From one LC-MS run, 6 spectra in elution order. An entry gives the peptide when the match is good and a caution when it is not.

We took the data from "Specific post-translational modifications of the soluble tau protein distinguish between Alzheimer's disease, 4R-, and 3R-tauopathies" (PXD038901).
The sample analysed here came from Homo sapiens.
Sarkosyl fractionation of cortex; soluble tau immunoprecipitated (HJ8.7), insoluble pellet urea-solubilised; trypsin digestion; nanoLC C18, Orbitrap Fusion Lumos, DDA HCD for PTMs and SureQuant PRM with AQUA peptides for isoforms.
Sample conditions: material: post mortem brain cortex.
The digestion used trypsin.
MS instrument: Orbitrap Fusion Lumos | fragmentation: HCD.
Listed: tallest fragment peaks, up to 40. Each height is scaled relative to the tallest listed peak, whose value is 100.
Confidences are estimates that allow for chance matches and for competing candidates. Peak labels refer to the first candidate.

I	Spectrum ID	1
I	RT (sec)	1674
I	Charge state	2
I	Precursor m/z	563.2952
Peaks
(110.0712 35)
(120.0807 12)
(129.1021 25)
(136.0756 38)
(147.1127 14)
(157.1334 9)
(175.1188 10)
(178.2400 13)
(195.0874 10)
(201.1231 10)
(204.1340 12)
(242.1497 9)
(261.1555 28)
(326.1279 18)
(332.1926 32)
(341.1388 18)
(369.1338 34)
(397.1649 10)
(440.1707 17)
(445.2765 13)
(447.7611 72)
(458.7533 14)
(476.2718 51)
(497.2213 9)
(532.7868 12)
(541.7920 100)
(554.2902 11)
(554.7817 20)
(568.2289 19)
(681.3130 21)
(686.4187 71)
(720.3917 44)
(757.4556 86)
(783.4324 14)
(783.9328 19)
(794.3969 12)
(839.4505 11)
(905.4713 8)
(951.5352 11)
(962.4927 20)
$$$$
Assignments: y9 = 757.4556, y10++ = 447.7611, y8 = 686.4187, y11++ = 476.2718, Imm-H = 110.0712, b3 = 369.1338, y4 = 332.1926, y3 = 261.1555, y1-H2O = 129.1021, b7 = 681.3130, precursor-NH3++ = 554.7817, b6 = 568.2289, a3 = 341.1388, b4 = 440.1707, y1 = 147.1127, y5 = 445.2765, b8 = 794.3969, y2 = 204.1340, y11 = 951.5352, precursor-H2O++ = 554.2902, int(GH) = 195.0874, int(GAI) = 242.1497
ID: (carb)-MGHAGAIIAGGK [fairly confident]
Share of listed intensity explained: 63%; Protein's organism: Homo sapiens; Observed mass: 1124.576 Da; Order not fixed by the main ion series: G5-A6

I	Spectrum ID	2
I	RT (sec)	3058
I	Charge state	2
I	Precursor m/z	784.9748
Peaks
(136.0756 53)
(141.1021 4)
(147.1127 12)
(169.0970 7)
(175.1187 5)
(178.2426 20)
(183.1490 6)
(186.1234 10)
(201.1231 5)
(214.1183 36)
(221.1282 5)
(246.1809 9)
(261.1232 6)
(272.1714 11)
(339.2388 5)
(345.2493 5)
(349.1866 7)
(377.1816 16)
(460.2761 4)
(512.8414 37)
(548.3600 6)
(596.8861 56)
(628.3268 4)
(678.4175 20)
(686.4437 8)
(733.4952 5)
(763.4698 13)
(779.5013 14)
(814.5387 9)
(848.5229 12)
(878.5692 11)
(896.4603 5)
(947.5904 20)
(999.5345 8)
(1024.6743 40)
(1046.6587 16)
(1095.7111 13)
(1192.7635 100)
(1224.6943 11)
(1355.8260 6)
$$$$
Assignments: y11 = 1192.7635, y11++ = 596.8861, Imm-Y = 136.0756, y9 = 1024.6743, y9++ = 512.8414, b2 = 214.1183, y12++ = 678.4175, b3 = 377.1816, y10 = 1095.7111, y1 = 147.1127, b11 = 1224.6943, a2 = 186.1234, y2 = 246.1809, y7 = 814.5387, y6 = 686.4437, int(PA) = 169.0970, a3 = 349.1866, y10++ = 548.3600, int(YP) = 261.1232, y12 = 1355.8260, y3 = 345.2493, int(PLK) = 339.2388, int(PA-CO) = 141.1021, y4 = 460.2761
ID: (carb)-GLYPAPLKIIDVVK [fairly confident]
Share of listed intensity explained: 75%; Protein's organism: Homo sapiens; Observed mass: 1567.935 Da; Order not fixed by the main ion series: G1-L2, P6-L7

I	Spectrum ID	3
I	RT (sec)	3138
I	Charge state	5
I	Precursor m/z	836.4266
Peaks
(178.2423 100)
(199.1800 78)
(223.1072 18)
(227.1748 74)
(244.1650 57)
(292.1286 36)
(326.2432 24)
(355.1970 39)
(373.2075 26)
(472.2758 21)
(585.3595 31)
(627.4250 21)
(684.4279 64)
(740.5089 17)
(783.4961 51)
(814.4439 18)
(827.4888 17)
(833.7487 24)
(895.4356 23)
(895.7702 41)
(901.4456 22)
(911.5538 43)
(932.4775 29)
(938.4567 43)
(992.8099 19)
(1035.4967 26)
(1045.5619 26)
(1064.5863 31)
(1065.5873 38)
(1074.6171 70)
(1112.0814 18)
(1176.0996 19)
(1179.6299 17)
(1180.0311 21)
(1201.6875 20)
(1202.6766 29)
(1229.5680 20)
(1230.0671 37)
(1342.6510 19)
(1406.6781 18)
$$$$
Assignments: a2 = 199.1800, b2 = 227.1748, y9 = 1074.6171, y6 = 684.4279, y2 = 244.1650, y7 = 783.4961, y8 = 911.5538, b22+++ M+1 = 895.7702, y3-H2O = 355.1970, int(QY) = 292.1286, y5 = 585.3595, y10 = 1202.6766, y3 = 373.2075, b3 = 326.2432, b22+++ = 895.4356, y4 = 472.2758, b19++ = 1176.0996, b22++ = 1342.6510, b23++ = 1406.6781
ID: ILVLDDTNHERERLEQLFEM(ox)ADQYQYQVVLVEPK with an M+1 precursor [fairly confident]
Share of listed intensity explained: 57%; Protein's organism: Homo sapiens; Observed mass: 4177.097 Da (M+1 peak); Order not fixed by the main ion series: L4-E19, M20-D22, P33-K34

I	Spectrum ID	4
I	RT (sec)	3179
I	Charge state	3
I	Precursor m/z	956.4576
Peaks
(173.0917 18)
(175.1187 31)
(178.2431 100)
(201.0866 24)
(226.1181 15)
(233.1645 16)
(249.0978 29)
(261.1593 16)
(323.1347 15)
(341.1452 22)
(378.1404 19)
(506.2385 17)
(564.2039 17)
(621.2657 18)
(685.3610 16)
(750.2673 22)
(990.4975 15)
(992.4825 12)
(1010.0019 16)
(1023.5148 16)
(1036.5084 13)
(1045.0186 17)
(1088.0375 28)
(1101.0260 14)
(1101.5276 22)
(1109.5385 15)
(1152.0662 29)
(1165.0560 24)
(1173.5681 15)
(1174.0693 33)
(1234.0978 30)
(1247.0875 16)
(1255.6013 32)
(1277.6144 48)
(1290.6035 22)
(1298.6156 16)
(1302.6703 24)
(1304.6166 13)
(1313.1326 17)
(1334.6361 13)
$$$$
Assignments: y20++ M+1 = 1174.0693, y1 = 175.1187, b2 = 201.0866, y20-NH3++ = 1165.0560, b4-H2O = 341.1452, y19-NH3++ M+1 = 1101.5276, a2 = 173.0917, y5 = 621.2657, y4 = 506.2385, y18++ = 1045.0186, y22++ = 1298.6156, y19++ = 1109.5385, y20++ = 1173.5681, y19-NH3++ = 1101.0260, y18-NH3++ = 1036.5084, y8 = 992.4825
ID: EAASYQEALARLEEEGQSLK(carb)DEMAR [doubtful]
Observed mass: 2866.351 Da

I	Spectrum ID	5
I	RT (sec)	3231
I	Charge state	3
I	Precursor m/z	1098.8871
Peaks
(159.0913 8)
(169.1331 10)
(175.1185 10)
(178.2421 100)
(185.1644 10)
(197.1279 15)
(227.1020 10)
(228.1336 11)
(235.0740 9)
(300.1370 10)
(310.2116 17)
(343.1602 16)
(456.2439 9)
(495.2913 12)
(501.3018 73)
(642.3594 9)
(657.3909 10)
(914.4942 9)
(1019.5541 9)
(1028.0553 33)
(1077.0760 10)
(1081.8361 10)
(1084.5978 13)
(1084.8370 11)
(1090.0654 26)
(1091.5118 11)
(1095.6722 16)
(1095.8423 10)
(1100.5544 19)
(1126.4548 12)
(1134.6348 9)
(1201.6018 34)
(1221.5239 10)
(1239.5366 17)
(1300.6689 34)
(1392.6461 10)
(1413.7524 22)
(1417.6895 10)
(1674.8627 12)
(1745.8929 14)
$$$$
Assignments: y4 = 501.3018, y12 = 1300.6689, y11 = 1201.6018, y19++ = 1028.0553, y13 = 1413.7524, y10 = 1100.5544, b12 = 1239.5366, int(VIP) = 310.2116, int(N(deam)GAV) = 343.1602, int(PV) = 197.1279, y16 = 1745.8929, y20++ = 1084.5978, y15 = 1674.8627, b11 = 1126.4548, int(PVLAN) = 495.2913, int(GAV) = 228.1336, y6 = 657.3909, b12-H2O = 1221.5239, int(PV-CO) = 169.1331, b3-H2O = 300.1370, y8 = 914.4942, int(PVLANF) = 642.3594, int(SM(ox)) = 235.0740
ID: MSVSM(ox)TMN(deam)GAVIPVLANFIVTGEEQGVPKEK with an M+1 precursor [fairly confident]
Share of listed intensity explained: 60%; Protein's organism: Homo sapiens; Observed mass: 3293.639 Da (M+1 peak); Order not fixed by the main ion series: M1-V11, P13-L15, N17-F18, G22-E23, E24-Q25, G26-V27, P28-K31

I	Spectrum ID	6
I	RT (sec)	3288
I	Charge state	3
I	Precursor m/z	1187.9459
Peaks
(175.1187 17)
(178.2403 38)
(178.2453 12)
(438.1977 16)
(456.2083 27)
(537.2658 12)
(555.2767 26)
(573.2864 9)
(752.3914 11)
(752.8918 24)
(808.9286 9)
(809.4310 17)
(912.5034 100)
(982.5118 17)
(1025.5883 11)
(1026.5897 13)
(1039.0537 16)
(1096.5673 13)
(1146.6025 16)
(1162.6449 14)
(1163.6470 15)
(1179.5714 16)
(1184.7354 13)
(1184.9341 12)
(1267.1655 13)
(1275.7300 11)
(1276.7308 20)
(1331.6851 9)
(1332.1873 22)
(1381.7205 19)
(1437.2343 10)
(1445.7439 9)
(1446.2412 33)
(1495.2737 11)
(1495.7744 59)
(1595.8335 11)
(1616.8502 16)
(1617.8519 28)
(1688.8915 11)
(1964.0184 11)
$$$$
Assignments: no ion series assigned
ID: unidentified
Observed mass: 3560.816 Da